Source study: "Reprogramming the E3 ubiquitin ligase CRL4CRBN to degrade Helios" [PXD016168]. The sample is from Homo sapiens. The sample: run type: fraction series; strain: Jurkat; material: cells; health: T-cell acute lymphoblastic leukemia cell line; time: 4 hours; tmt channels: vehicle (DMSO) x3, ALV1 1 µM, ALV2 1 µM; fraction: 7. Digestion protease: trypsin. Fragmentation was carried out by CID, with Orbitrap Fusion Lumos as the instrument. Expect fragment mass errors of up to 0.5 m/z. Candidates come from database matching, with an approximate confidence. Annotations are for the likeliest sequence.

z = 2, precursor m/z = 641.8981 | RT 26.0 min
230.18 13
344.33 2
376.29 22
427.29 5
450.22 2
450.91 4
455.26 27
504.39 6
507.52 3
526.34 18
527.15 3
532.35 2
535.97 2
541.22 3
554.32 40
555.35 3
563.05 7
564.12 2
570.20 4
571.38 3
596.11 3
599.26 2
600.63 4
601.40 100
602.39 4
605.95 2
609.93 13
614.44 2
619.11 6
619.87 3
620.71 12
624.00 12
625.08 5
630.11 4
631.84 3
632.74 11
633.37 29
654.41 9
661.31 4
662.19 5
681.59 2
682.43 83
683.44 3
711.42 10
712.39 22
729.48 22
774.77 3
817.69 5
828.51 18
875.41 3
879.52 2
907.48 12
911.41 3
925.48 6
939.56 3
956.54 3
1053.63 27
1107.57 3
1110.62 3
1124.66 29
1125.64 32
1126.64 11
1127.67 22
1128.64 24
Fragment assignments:
y1 376.29
a2 427.29
b2 455.26
y2 504.39
a3 526.34
b3 554.32
b3+i 555.35
y3 601.40
y3+i 602.39
precursor-18^2 632.74
a4 654.41
b4 682.43
b4+i 683.44
y4-18 711.42
y4-17 712.39
y4 729.48
y5 828.51
a6 879.52
b6 907.48
y6-17 939.56
y6 956.54
Peptide candidates:
- (+229.16)-PQVQPQK(+229.16): confident
Modifications: a TMT 6/10/11-plex tag on the N-terminus and a TMT 6/10/11-plex tag on K7; Matched intensity: 56%; Backbone bonds with an ion: 6 of 6; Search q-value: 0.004; Precursor neutral mass: 1281.782 Da; Residues the ladder does not order: none